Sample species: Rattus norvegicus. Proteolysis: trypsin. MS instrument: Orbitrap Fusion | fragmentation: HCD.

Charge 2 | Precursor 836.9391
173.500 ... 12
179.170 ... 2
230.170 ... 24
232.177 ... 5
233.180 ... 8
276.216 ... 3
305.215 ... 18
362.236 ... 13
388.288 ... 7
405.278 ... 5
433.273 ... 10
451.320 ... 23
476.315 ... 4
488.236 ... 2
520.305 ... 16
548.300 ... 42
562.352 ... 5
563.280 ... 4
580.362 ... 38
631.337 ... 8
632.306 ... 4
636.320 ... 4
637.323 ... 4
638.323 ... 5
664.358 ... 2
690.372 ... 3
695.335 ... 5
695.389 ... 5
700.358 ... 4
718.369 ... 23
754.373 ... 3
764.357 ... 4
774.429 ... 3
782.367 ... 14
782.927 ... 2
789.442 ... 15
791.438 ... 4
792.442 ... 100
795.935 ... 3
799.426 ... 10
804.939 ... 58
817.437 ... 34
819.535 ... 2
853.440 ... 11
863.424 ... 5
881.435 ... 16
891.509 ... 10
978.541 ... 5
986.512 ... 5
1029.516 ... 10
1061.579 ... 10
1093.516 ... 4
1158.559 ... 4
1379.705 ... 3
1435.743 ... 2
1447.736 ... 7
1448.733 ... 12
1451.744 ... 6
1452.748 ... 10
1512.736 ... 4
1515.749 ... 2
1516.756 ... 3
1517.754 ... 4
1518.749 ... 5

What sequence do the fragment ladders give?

Precursor m/z 836.9391, charge 2+, neutral mass 1671.864 Da.

y series (read from the C-terminus; start 19.018, water plus a proton):
y1 451.320: +432.302 = K(+304.21)
y2 580.362: +129.042 = E
y3 695.389: +115.027 = D
y4 792.442: +97.053 = P
y5 891.509: +99.067 = V
y6 978.541: +87.032 = S
Going from the last y ion to the whole peptide (MH+): 694.33 = a stretch that the mass alone does not identify

Reading from the N-terminal end, the b series starts at a proton (1.007):
b1 362.236: +361.229 = G with the terminal +304.21
b2 433.273: +71.037 = A
b3 548.300: +115.027 = D
b4 695.335: +147.035 = M(+15.99)
b5 782.367: +87.032 = S
b6 881.435: +99.068 = V
b8 1093.516: +212.081 = a gap that could be D + P
From the last b ion up to MH+ less water: 561.34 = a gap that could be E + K(+304.21)

[TMTpro]-GADM[Oxidation]SVPDEK[TMTpro], calculated mass 1671.863 Da, is the peptide that was matched.

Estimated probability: 0.99
Labelled peaks: y4 792.442, p-CH4SO^2 804.939, b3 548.300, y2 580.362, b6-CH4SO 817.437, b5-CH4SO 718.369, y1 451.320, tag ion 305.215, a3 520.305, b6 881.435, b5 782.367, b1 362.236, a6 853.440, y5 891.509, y7-CH4SO 1061.579, b2 433.273, b8-CH4SO 1029.516, b4-CH4SO 631.337, y3 695.389, y2-H2O 562.352, b6-H2O 863.424, b4 695.335, y6 978.541, a2 405.278, b5-H2O 764.357, b8 1093.516, b9-CH4SO 1158.559, y4-H2O 774.429, a5 754.373